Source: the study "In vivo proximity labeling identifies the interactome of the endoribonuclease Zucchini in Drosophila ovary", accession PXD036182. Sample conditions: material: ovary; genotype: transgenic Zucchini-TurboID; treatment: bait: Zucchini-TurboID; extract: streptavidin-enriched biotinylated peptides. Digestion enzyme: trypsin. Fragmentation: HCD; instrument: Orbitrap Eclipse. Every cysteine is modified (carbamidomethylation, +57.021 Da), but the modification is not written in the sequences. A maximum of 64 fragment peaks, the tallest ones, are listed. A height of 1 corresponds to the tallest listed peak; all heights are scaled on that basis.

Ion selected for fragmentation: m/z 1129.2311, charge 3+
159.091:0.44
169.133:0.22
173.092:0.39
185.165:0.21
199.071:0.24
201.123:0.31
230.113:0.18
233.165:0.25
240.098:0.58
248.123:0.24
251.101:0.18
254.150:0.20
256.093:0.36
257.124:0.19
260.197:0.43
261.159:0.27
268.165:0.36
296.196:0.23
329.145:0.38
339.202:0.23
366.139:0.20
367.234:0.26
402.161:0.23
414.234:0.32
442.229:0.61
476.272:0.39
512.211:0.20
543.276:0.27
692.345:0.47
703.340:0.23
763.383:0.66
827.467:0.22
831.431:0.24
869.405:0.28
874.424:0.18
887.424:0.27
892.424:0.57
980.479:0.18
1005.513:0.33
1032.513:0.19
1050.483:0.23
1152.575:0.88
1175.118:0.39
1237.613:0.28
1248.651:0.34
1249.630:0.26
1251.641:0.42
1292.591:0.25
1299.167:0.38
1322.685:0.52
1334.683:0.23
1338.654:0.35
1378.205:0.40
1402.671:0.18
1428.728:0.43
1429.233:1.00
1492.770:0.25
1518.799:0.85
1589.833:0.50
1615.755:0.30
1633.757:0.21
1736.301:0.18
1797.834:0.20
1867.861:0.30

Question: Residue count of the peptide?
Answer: Number of residues: 32.

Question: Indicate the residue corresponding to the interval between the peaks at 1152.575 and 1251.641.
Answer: The step is 99.066; valine (V) has residue mass 99.068 and matches it.

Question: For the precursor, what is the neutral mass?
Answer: From (m/z − 1.00728) × 3 we get 3384.671 Da.

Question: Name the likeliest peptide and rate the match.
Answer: GSEQQTSATFSQTTRSVAPVAVFIEASETDLK
Estimated confidence: 99%

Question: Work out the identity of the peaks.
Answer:
m/z 260.197: y2
m/z 476.272: y4
m/z 692.345: y6
m/z 763.383: y7
m/z 892.424: y8
m/z 1005.513: y9
m/z 1152.575: y10
m/z 1251.641: y11
m/z 1322.685: y12
m/z 1518.799: y14
m/z 1589.833: y15
m/z 1175.118: y22 2+
m/z 1248.651: y23 2+
m/z 1299.167: y24 2+
m/z 1334.683: y25 2+
m/z 1378.205: y26 2+
m/z 1428.728: y27 2+
m/z 1492.770: y28 2+
m/z 402.161: b4
m/z 1867.861: b18
m/z 1032.513: b20 2+
m/z 874.424: y8-H2O
m/z 256.093: b3-H2O
m/z 512.211: b5-H2O
m/z 1338.654: b26-H2O 2+
m/z 173.092: AT internal
m/z 230.113: QT internal
m/z 233.165: FI-CO internal
m/z 257.124: QQ internal
m/z 261.159: FI internal
m/z 268.165: VAP internal
m/z 339.202: APVA internal
m/z 367.234: VAPV internal
m/z 1429.233: y27 2+ isotope

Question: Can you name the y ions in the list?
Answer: y2, y4, y6, y7, y8, y9, y10, y11, y12, y14, y15, y22, y23, y24, y25, y26, y27 and y28.

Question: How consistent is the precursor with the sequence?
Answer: Theoretical m/z = 1129.2301, thus error = +0.9 ppm.